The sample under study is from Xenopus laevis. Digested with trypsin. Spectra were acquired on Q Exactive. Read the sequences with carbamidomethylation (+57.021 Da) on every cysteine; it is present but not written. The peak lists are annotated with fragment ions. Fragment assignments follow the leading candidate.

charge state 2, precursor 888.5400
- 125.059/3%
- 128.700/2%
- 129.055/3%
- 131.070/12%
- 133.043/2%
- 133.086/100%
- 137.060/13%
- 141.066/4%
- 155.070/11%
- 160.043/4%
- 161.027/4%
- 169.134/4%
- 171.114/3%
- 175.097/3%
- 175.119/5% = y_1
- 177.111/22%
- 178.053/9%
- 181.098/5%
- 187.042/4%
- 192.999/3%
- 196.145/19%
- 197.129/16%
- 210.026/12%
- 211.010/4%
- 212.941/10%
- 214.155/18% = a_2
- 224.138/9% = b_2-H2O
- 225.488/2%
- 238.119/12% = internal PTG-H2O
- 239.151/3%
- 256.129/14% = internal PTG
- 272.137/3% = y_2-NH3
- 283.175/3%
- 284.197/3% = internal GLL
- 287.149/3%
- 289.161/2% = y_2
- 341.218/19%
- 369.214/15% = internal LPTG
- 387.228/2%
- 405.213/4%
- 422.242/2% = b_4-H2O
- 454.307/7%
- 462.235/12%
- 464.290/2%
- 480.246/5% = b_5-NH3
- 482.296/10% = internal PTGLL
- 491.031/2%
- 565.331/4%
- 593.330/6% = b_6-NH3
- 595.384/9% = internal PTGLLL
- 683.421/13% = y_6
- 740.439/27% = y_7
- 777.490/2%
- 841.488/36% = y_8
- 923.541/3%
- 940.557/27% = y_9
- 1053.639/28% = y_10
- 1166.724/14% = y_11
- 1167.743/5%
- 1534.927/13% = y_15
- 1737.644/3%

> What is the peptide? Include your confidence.
QLPTGLLLVTGPLAINR
Chance of being right: 99%
Other candidates: none found

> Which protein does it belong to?
60S ribosomal protein L6 (rpl6.S, A0A8J0TXA4), residues 172 to 188 (not unique: other genes encoding it, 1).

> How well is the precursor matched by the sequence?
Error in ppm: -0.8 (calculated m/z 888.5407).

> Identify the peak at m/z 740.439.
m/z 740.439 is due to y_7, that is, the last 7 residues (GPLAINR), charge 1+.

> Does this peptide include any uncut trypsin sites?
Count: 0.